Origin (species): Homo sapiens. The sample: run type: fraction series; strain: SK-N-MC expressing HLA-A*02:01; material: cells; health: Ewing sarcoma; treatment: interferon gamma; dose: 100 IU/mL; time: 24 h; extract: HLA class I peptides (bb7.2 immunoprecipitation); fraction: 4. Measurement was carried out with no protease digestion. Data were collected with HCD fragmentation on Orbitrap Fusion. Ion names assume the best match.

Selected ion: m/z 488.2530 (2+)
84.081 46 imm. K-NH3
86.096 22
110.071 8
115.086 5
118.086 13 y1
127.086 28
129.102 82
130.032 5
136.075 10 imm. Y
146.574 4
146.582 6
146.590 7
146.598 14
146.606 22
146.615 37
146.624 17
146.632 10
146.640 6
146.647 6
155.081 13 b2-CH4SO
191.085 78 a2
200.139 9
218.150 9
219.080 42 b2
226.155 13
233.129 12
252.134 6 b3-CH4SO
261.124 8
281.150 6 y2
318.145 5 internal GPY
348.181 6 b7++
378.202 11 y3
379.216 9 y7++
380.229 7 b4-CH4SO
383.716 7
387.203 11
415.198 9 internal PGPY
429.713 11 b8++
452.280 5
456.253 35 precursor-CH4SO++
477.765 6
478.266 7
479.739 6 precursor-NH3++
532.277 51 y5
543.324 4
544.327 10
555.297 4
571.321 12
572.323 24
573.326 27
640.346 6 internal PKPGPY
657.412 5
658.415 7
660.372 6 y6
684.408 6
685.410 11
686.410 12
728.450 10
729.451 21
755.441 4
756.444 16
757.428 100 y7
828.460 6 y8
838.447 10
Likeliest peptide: M[+15.9949]APKPGPYV (secure, 99%)
Modifications: oxidation on M1
Explained intensity: 47%
Backbone bonds with an ion: 7 of 8
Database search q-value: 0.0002